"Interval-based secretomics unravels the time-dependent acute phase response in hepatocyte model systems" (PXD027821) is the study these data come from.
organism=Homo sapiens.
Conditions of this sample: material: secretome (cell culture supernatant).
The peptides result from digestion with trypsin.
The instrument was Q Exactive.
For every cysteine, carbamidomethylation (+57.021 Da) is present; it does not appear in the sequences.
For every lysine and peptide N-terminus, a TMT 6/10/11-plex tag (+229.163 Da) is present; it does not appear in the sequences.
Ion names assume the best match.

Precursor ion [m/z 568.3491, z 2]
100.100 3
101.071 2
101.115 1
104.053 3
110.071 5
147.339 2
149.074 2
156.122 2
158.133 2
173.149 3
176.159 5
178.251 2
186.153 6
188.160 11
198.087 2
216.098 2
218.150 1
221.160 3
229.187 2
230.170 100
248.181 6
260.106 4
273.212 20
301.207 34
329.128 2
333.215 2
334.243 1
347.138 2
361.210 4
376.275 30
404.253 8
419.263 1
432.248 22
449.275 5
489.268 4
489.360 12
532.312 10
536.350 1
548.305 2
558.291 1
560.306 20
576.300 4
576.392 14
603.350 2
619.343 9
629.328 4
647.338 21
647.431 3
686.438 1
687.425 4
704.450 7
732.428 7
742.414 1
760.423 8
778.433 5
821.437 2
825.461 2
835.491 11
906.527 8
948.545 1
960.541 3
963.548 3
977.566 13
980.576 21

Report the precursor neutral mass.
1134.684 Da, where the mass equals 2 times (m/z − 1.00728).

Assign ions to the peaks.
m/z 104.053: imm(M)
m/z 230.170: intact tag
m/z 273.212: a(1)
m/z 301.207: b(1)
m/z 347.138: int M[Oxidation]GAA
m/z 376.275: y(1)
m/z 489.360: y(2)
m/z 536.350: precursor-CH4SO^2+
m/z 548.305: a(4)
m/z 558.291: b(4)-H2O
m/z 576.300: b(4)
m/z 619.343: a(5)
m/z 629.328: b(5)-H2O
m/z 647.338: b(5)
m/z 732.428: a(6)
m/z 742.414: b(6)-H2O
m/z 760.423: b(6)
m/z 835.491: y(6)

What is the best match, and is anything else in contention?
AM[Oxidation]GAALK
How sure: 85%
Not ruled out: something else, probability 15%

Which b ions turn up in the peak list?
b1, b4, b5 and b6.

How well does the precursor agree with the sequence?
Error 0.0 ppm vs. calculated m/z 568.3491.

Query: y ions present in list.
y1, y2 and y6.

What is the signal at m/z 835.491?
You are looking at y(6) at m/z 835.491, which corresponds to the last 6 residues (MGAALK), charge 1+.